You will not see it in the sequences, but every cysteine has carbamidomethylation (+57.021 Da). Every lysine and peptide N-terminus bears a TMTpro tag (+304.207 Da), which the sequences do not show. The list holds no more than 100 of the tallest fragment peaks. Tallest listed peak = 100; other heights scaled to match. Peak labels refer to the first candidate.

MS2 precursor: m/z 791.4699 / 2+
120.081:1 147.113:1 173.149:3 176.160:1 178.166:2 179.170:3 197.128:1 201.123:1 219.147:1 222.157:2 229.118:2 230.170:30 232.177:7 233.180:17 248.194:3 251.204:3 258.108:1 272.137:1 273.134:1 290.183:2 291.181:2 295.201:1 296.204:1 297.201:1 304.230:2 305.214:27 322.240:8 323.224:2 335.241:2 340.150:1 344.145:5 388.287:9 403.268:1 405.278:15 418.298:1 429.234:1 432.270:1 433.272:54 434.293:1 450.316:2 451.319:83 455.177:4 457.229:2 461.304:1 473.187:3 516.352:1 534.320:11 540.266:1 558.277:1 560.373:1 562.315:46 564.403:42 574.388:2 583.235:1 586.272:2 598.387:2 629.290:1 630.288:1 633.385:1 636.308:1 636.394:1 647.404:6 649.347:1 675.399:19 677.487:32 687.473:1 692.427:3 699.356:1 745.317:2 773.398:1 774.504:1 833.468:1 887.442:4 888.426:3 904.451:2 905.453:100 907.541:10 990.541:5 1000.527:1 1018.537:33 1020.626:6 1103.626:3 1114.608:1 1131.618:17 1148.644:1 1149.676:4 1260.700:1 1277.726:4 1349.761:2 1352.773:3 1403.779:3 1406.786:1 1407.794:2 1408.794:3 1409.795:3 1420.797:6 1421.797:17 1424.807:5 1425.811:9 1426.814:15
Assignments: {"y(1)": 451.32, "y(2)": 564.40, "y(3)": 677.49, "y(5)": 907.54, "y(6)": 1020.63, "y(7)": 1149.68, "b(1)": 433.27, "b(2)": 562.32, "b(3)": 675.40, "b(5)": 905.45, "b(6)": 1018.54, "b(7)": 1131.62, "y(1)-NH3": 434.29, "y(4)-H2O": 774.50, "b(4)-NH3": 773.40, "b(5)-H2O": 887.44, "b(5)-NH3": 888.43, "b(6)-H2O": 1000.53, "a(1)": 405.28, "a(2)": 534.32, "a(3)": 647.40, "a(6)": 990.54, "a(7)": 1103.63, "LD-CO internal": 201.12, "LD internal": 229.12, "LDD internal": 344.15, "LDDI internal": 457.23, "ELDD internal": 473.19, "whole tag": 305.21}
Top candidate: QELDDILK
Chance of being right: 98%
Cleavages seen: 6 of 7 | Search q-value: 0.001 | Order taken from the database: none

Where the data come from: The specimen is from Rattus norvegicus. Conditions of this sample: material: whole brain. Cleaved with trypsin. For these measurements the instrument was Orbitrap Fusion and fragmentation was done by HCD.